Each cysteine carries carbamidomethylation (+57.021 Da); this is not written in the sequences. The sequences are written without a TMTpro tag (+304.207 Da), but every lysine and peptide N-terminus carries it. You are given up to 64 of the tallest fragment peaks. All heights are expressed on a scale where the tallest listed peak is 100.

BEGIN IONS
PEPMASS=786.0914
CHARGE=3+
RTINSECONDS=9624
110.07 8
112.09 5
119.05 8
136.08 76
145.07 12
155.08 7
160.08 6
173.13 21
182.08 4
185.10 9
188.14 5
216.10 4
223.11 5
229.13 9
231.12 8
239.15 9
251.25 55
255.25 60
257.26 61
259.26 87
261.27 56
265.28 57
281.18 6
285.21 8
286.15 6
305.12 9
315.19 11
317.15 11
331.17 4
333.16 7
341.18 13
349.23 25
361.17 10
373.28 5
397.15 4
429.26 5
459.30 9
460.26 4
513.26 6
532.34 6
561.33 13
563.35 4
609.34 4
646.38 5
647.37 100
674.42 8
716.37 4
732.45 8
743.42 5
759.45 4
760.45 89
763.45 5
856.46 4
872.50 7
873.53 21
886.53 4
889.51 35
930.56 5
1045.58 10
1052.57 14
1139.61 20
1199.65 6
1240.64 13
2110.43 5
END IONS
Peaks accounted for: 561.33 -> y5+, 281.18 -> y5++, 674.42 -> y6+, 889.51 -> y8+, 1052.57 -> y9+, 1139.61 -> y10+, 1240.64 -> y11+, 532.34 -> b2+, 647.37 -> b3+, 760.45 -> b4+, 873.53 -> b5+, 930.56 -> b6+, 1045.58 -> b7+, 229.13 -> y2-NH3+, 872.50 -> y8-NH3+, 743.42 -> b4-NH3+, 1199.65 -> b9-H2O+, 732.45 -> a4+, 136.08 -> imm(Y)
Proposed peptide: LNDLLGDATSYQSLTTLAR
Certainty: 0.99
Elemental formula: C96[13C]7H171N25[15N]2O35
Calculated monoisotopic mass: 2355.2606 Da
Mass error: -3.5 ppm
Bond coverage: 12 of 18
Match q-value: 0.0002
Neutral mass: 2355.252 Da

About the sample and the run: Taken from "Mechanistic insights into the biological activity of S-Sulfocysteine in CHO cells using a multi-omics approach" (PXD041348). Sample: Cricetulus griseus. Sample conditions: run type: fraction series; strain: CHO-K1 GS; material: cells; extract: tryptic peptides, high pH reversed-phase fraction; fraction: fraction 3. Protein cleavage by trypsin. Note that the instrument was timsTOF Pro.